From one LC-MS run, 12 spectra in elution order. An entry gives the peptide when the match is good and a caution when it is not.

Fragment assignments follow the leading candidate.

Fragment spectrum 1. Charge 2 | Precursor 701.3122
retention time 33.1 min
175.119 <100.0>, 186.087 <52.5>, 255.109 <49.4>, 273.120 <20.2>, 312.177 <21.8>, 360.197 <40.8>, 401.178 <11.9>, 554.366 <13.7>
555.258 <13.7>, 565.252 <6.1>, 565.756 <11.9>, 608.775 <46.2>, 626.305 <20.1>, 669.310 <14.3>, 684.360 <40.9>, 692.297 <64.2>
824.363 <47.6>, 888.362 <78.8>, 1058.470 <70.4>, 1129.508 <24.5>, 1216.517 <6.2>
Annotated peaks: 175.12 y1 +R, 312.18 y2 +H, 555.26 y4 +NE, 626.31 y5 +A, 888.36 y7 +DM[+15.9949], 1058.47 y9 +GI, 1129.51 y10 +A, 565.25 y10(2+), 1216.52 y11 +S, 608.78 y11(2+), 186.09 b2 +AN, 273.12 b3 +S, 401.18 b5 +AG, 824.36 y7-CH4SO, 255.11 b3-H2O, 669.31 precursor-CH4SO(2+), 692.30 precursor-H2O(2+)
Putative IDs:
#1 ANSAGIDM[+15.9949]ANEHR, secure
Modifications: oxidation on M8
Intensity explained: 86%
Source protein: Bifunctional protein PutA (putA, Q88D80)
Position in protein: 615-627

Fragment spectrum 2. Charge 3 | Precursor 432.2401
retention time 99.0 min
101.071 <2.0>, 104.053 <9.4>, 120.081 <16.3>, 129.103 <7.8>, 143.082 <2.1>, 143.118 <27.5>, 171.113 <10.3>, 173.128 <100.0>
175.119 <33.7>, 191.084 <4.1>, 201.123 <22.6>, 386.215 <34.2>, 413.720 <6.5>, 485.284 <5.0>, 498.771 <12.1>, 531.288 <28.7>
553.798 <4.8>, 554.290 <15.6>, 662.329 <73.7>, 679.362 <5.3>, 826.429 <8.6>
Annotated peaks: 175.12 y1 +R, 386.22 y3 +PN, 485.28 y4 +V, 679.36 y6 +GH, 826.43 y7 +F, 413.72 y7(2+), 498.77 y9(2+) +GL, 171.11 b2 +VA, 554.29 y10-NH3(2+), 143.12 a2, 101.07 imm(Q), 120.08 imm(F)
Putative IDs:
#1 VAQGLFGHVPNR, secure
Modifications: none
Intensity explained: 41%
Source protein: ATP-grasp domain-containing protein (PP_2330, Q88KG0)
Position in protein: 315-326

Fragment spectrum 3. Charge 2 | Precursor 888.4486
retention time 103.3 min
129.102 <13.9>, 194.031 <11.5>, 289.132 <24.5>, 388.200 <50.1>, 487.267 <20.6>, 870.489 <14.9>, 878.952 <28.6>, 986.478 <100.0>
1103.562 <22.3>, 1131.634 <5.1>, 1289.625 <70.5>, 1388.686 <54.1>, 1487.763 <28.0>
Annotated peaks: 1103.56 y11, 1289.63 y13 +GE, 1388.69 y14 +V, 1487.76 y15 +V, 289.13 b2 +C[+57.0215]K, 388.20 b3 +V, 487.27 b4 +V
Putative IDs:
#1 C[+57.0215]KVVGEGGNLGMTQLGR, probable
Modifications: carbamidomethylation on C1
Intensity explained: 61%
Source protein: NAD-specific glutamate dehydrogenase (gdhB, Q88L55)
Position in protein: 1134-1150

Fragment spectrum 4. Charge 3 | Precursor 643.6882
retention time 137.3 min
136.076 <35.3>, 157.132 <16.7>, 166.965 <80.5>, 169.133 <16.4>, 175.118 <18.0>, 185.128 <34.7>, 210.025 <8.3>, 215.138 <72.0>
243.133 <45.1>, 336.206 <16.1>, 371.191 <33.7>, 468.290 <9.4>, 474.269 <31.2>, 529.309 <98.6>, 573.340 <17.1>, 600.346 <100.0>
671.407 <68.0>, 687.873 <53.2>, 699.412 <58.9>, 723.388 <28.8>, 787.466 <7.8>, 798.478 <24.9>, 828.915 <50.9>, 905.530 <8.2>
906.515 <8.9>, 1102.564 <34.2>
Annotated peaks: 175.12 y1 +R, 529.31 y5, 600.35 y6 +A, 699.41 y7 +V, 798.48 y8 +V, 687.87 y14(2+), 723.39 y15(2+) +A, 243.13 b2 +LE, 371.19 b3 +Q, 215.14 a2, 157.13 int IA-CO, 185.13 int IA
Putative IDs:
#1 LEQIAPGHDAVVVAGSLPR, secure
Modifications: none
Intensity explained: 60%
Source protein: Phosphofructokinase (fruK, Q88PQ4)
Position in protein: 124-142

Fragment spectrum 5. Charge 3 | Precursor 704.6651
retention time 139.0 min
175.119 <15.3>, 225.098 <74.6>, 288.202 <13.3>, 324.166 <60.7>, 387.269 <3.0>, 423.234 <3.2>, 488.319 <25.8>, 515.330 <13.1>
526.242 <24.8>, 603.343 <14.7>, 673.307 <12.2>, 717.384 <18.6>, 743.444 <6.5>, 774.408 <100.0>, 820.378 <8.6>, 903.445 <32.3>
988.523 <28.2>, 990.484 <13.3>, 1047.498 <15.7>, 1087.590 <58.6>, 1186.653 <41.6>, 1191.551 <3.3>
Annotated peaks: 175.12 y1 +R, 288.20 y2 +L, 387.27 y3 +V, 488.32 y4 +T, 603.34 y5 +D, 717.38 y6 +N, 774.41 y7 +G, 903.45 y8 +E, 990.48 y9 +S, 1047.50 y10 +G, 1191.55 y12 +GS, 526.24 b5, 673.31 b6 +F, 820.38 b7 +F
Putative IDs:
#1 GMTHVFFTGSGSEGNDTVLR, secure
Modifications: none
Intensity explained: 51%
Source protein: Polyamine:pyruvate transaminase (spuC-II, Q88CJ8)
Position in protein: 111-130

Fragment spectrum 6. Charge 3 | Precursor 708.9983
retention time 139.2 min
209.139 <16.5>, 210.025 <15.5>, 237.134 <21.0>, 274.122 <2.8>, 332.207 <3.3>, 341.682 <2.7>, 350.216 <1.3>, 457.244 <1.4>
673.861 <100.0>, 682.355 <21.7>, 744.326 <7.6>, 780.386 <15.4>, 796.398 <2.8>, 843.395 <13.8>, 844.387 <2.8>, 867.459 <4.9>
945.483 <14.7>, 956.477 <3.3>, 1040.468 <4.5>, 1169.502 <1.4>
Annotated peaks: 457.24 y3 +FYK, 682.36 y6 +PGA, 341.68 y6(2+), 796.40 y7 +N, 1040.47 y9 +DE, 1169.50 y10 +E, 744.33 b7, 843.40 b8 +V, 956.48 b9 +L
Putative IDs:
#1 NSDGRVDVLEDENPGAFYK, probable
Modifications: none
Intensity explained: 23%
Source protein: Tail-specific protease prc (prc, Q88M55)
Position in protein: 454-472

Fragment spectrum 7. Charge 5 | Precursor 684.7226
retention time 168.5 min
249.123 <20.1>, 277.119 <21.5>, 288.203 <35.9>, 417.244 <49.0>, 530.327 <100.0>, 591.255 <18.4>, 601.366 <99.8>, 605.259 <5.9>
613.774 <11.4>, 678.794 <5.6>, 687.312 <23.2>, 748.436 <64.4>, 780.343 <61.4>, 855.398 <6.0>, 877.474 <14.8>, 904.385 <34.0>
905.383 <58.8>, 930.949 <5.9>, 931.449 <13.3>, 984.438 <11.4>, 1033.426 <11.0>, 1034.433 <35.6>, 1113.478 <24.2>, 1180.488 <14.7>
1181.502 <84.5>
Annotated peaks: 288.20 y2 +LR, 417.24 y3 +E, 530.33 y4 +L, 601.37 y5 +A, 748.44 y6 +F, 877.47 y7 +E, 930.95 y16(2+), 613.77 b11(2+), 687.31 b12(2+) +F, 780.34 b14(2+) +AD, 605.26 b11-NH3(2+), 678.79 b12-NH3(2+), 249.12 int EF-CO, 277.12 int EF
Putative IDs:
#1 TVDHMKEEAANFADPADRASQEEEFALELR, probable
Modifications: none
Intensity explained: 62%
Source protein: RNA polymerase-binding transcription factor DksA (dksA, Q88DX5)
Position in protein: 54-83

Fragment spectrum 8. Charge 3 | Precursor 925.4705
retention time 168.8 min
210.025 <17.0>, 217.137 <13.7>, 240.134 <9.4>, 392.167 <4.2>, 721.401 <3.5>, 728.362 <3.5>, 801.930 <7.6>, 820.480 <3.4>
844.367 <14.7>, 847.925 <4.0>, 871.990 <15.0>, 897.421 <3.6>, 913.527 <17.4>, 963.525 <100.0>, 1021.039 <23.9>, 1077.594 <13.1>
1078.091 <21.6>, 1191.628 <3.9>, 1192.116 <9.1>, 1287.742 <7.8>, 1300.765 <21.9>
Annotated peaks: 721.40 y7, 820.48 y8 +V, 1287.74 y12, 963.53 y18(2+), 1021.04 y19(2+) +D, 1077.59 y20(2+) +L, 1191.63 y22(2+) +NN, 392.17 b3 +M[+15.9949]LM, 1078.09 y20(2+) isotope
Putative IDs:
#1 M[+15.9949]LMNNLDPQVAENPKELVVYGGIGR with an M+1 precursor, probable
Modifications: oxidation on M1
Intensity explained: 57%

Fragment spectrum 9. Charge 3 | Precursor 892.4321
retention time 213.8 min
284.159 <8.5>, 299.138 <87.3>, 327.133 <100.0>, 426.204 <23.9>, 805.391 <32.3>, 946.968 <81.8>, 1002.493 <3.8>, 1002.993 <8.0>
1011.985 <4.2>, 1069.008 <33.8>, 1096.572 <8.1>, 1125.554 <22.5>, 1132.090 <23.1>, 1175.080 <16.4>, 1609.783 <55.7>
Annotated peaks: 1609.78 y13, 805.39 y13(2+), 946.97 y16(2+) +PSV, 1069.01 y18(2+) +DE, 1125.55 y19(2+) +L, 1175.08 y20(2+) +V, 327.13 b2 +YY, 426.20 b3 +V, 1002.49 y17-H2O(2+), 1002.99 y17-NH3(2+), 299.14 a2, 284.16 int PSV
Putative IDs:
#1 YYVLDEPSVPDAEYDRLFNELK, uncertain

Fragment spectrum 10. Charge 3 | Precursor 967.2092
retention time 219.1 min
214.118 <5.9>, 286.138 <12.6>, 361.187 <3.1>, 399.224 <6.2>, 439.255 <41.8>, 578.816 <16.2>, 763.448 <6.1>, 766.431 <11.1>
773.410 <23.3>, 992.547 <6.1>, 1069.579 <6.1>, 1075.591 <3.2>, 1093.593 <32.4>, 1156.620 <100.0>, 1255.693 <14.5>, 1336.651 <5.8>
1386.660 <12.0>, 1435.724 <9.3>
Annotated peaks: 1156.62 y11, 578.82 y11(2+), 1255.69 y12 +V, 763.45 b8, 992.55 b11 +SAA, 1093.59 b12 +T, 766.43 b16(2+), 1075.59 b12-H2O, 214.12 int GGV, 399.22 int VVEA, 439.26 int PLLD
Putative IDs:
#1 VHTIGGVVSAATPLLDIVPAQSDLVVEAK, uncertain

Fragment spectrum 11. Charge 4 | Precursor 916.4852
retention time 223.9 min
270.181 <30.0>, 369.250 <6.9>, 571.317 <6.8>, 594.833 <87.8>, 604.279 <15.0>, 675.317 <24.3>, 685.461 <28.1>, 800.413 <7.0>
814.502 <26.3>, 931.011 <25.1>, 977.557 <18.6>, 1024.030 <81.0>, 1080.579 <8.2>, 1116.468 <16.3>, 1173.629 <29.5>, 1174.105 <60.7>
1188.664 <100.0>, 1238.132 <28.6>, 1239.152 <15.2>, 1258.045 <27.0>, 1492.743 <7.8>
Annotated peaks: 685.46 y7, 814.50 y8 +E, 977.56 y9 +Y, 1188.66 y11 +PN, 594.83 y11(2+), 270.18 b3 +AVV, 369.25 b4 +V, 931.01 b17(2+), 1024.03 b19(2+) +GE, 1080.58 b20(2+) +I, 1238.13 b23(2+) +ADE, 800.41 y15-NH3(2+)
Putative IDs:
#1 AVVVLDENDKVLHSELVGEIADEPNYEAALAVLK, probable
Modifications: none
Intensity explained: 69%
Source protein: Thiol peroxidase (tpx, Q88GY0)
Position in protein: 133-166

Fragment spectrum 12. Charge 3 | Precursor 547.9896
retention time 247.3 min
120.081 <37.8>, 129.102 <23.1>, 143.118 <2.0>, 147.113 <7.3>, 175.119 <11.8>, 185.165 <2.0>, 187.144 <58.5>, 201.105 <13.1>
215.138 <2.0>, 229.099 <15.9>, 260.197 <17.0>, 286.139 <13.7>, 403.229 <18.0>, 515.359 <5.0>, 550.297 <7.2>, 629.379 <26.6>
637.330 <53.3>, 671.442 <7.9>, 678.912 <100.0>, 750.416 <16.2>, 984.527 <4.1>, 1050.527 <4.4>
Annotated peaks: 147.11 y1 +K, 260.20 y2 +L, 187.14 y3(2+) +L, 515.36 y5 +AA, 671.44 y7 +GV, 629.38 y12(2+), 678.91 y13(2+) +V, 286.14 b3 +DGI, 129.10 y1-H2O, 215.14 int LT
Putative IDs:
#1 DGIVDRLTTGVAALLK, probable
Modifications: none
Intensity explained: 58%

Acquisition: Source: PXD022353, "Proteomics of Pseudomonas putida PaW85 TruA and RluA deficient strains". organism=Pseudomonas putida KT2440. Conditions of this sample: strain: PaW85 (KT2440 isogenic); material: whole cells; genotype: truA deletion; medium: M9 glucose + casamino acids; time: mid-log phase. Peptides were produced with trypsin as the protease. Instrument of acquisition: LTQ Orbitrap XL.